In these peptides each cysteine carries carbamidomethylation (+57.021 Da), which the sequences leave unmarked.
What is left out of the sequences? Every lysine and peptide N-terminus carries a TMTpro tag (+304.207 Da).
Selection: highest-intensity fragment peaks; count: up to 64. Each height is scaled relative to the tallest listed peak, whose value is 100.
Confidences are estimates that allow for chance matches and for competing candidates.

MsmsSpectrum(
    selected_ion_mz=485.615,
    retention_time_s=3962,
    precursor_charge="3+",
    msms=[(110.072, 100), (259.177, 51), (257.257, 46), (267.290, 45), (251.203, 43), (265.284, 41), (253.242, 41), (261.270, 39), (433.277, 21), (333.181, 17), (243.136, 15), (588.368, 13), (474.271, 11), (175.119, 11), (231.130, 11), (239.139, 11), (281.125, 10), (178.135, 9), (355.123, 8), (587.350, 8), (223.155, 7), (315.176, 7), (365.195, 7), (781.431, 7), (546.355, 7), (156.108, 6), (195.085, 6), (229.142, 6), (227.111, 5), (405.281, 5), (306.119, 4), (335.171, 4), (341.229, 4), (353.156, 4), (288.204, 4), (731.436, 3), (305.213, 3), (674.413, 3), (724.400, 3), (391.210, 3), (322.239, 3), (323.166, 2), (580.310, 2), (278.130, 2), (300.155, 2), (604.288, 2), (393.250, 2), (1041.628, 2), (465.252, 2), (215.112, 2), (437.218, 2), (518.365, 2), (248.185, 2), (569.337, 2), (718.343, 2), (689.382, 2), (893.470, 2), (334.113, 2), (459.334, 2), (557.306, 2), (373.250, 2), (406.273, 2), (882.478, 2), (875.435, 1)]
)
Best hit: QLQGHLGEIR [confident, 99%]
Calculated monoisotopic mass: 1453.8326 Da
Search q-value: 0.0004
Source protein: Coiled-coil domain containing 85B (Ccdc85b, G3I2G2)
Peak identities: 110.072 = Imm-H; 175.119 = y(1); 288.204 = y(2); 300.155 = internal-LGE; 305.213 = cleaved tag; 365.195 = internal-GHLG; 405.281 = a(1); 433.277 = b(1); 474.271 = y(4); 518.365 = a(2); 546.355 = b(2); 569.337 = y(5)-H2O; 587.350 = y(5); 674.413 = b(3); 724.400 = y(6); 731.436 = b(4); 781.431 = y(7)

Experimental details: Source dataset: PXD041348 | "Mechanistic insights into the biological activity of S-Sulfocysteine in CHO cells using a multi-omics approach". Taxon: Cricetulus griseus. The sample: run type: fraction series; strain: CHO-K1 GS; material: cells; extract: tryptic peptides, high pH reversed-phase fraction; fraction: fraction 3. Digestion protease: trypsin. The peptides were measured on timsTOF Pro.